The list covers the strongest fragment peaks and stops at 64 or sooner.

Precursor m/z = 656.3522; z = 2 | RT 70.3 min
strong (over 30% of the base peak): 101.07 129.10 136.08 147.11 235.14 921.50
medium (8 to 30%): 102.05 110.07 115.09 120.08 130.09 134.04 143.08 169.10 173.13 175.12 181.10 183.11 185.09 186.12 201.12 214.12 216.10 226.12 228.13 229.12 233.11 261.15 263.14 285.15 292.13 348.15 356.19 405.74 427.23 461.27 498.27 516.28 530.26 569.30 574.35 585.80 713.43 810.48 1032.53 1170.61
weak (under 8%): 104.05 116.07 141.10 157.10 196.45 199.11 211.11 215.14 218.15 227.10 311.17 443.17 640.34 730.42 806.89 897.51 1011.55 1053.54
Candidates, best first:
  VYQPSYLSINK	99%
Calculated monoisotopic mass: 1310.6871 Da | Mass error: +2.1 ppm | Bonds covered: 6 of 10 | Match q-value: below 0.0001 | Neutral mass: 1310.690 Da
Fragment matches: 101.07 [imm Q], 129.10 [y1-H2O], 130.09 [y1-NH3], 136.08 [imm Y], 147.11 [y1], 235.14 [a2], 261.15 [y2], 263.14 [b2], 348.15 [int PSY], 461.27 [y4], 516.28 [y9-H2O^2+], 574.35 [y5], 921.50 [y8], 1032.53 [y9-NH3]
Likely also present: LSVNSPPTAVIGR [z=2] - 175.12 [y1], 201.12 [b2], 713.43 [y7], 810.48 [y8], 897.51 [y9], 1011.55 [y10]

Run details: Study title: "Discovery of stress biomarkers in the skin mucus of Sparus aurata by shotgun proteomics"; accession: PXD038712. Origin (species): Sparus aurata. Experimental condition: material: skin mucus; treatment: hypoxia. The peptides come from proteins digested with trypsin. Measured on Q Exactive.